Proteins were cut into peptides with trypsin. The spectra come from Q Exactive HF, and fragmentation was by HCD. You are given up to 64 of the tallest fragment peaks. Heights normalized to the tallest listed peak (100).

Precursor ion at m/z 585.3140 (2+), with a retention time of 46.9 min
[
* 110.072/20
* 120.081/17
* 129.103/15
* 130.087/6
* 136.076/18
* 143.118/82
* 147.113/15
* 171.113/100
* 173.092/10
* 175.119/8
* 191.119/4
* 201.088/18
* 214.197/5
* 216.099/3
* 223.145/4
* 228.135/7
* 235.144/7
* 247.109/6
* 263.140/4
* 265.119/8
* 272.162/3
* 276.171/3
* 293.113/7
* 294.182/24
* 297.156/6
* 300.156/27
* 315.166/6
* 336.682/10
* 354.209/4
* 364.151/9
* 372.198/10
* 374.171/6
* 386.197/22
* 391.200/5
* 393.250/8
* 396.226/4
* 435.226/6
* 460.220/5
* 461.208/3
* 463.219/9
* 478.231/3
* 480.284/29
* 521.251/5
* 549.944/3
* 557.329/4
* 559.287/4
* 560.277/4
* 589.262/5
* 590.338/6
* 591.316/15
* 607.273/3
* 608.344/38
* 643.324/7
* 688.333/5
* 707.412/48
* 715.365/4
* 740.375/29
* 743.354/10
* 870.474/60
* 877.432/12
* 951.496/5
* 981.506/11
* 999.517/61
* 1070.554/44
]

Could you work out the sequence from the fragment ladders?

Precursor m/z = 585.3140, charge = 2+, neutral mass = 1168.613 Da.

y ladder from the C-terminus, baseline water + proton = 19.018:
y1 147.113: +128.095 = K
y2 294.182: +147.069 = F
y3 393.250: +99.068 = V
y4 480.284: +87.034 = S
y5 608.344: +128.060 = Q
y6 707.412: +99.068 = V
y7 870.474: +163.062 = Y
y8 999.517: +129.043 = E
y9 1070.554: +71.037 = A
From the final y ion to the full peptide (MH+): 99.07 = V

b ions, from the N-terminus, starting at a proton (1.007):
b2 171.113: +170.106 = perhaps A + V, or G + L/I (order unknown)
b3 300.156: +129.043 = E
b4 463.219: +163.063 = Y

The matching peptide is VAEYVQSVFK; 1168.613 Da is its calculated mass.

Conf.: confident
Explained peaks:
- 147.113: y1+
- 294.182: y2+
- 393.250: y3+
- 480.284: y4+
- 608.344: y5+
- 707.412: y6+
- 354.209: y6++
- 870.474: y7+
- 999.517: y8+
- 1070.554: y9+
- 171.113: b2+
- 300.156: b3+
- 463.219: b4+
- 129.103: y1-H2O+
- 130.087: y1-NH3+
- 276.171: y2-H2O+
- 591.316: y5-NH3+
- 981.506: y8-H2O+
- 143.118: a2+
- 272.162: a3+
- 435.226: a4+
- 173.092: AE-CO internal
- 201.088: AE internal
- 216.099: QS internal
- 228.135: VQ internal
- 235.144: YV-CO internal
- 263.140: YV internal
- 265.119: EY-CO internal
- 293.113: EY internal
- 297.156: VQS-H2O internal
- 315.166: VQS internal
- 364.151: AEY internal
- 391.200: YVQ internal
- 478.231: YVQS internal
- 120.081: Imm-F
- 136.076: Imm-Y